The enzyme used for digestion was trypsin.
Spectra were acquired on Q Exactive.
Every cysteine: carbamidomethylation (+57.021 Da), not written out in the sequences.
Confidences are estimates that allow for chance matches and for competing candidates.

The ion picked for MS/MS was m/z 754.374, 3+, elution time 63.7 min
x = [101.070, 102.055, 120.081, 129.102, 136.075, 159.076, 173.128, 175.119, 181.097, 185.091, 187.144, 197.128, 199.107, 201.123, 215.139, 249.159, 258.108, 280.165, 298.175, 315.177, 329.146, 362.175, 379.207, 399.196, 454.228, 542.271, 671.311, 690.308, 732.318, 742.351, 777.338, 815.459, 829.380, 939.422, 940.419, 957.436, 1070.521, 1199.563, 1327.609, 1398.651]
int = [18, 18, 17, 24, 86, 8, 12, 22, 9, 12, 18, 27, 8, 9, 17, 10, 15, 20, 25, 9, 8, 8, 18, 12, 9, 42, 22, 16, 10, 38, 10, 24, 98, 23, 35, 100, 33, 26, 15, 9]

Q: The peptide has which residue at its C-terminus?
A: Arginine (R)

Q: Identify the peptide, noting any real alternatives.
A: LTTVSPTYAQEIQSAEYGFR
Estimated probability: 0.99
Runners-up: none close

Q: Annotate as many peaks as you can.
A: 957.436 (y8+) | 829.380 (y7+) | 136.075 (imm(Y)) | 542.271 (y4+) | 742.351 (y6+) | 940.419 (y8-NH3+) | 1070.521 (y9+) | 197.128 (b2-H2O+) | 1199.563 (y10+) | 298.175 (b3-H2O+) | 939.422 (y8-H2O+) | 175.119 (y1+) | 671.311 (y5+) | 101.070 (imm(Q)) | 102.055 (imm(E)) | 379.207 (y3+) | 187.144 (a2+) | 215.139 (b2+) | 120.081 (imm(F)) | 690.308 (int(PTYAQE)) | 258.108 (int(QE)) | 1327.609 (y11+) | 173.128 (int(TV-CO)) | 185.091 (int(SP)) | 201.123 (int(TV)) | 1398.651 (y12+) | 181.097 (int(PT-H2O)) | 199.107 (int(PT)) | 362.175 (y3-NH3+) | 159.076 (int(SA)) | 329.146 (int(AQE))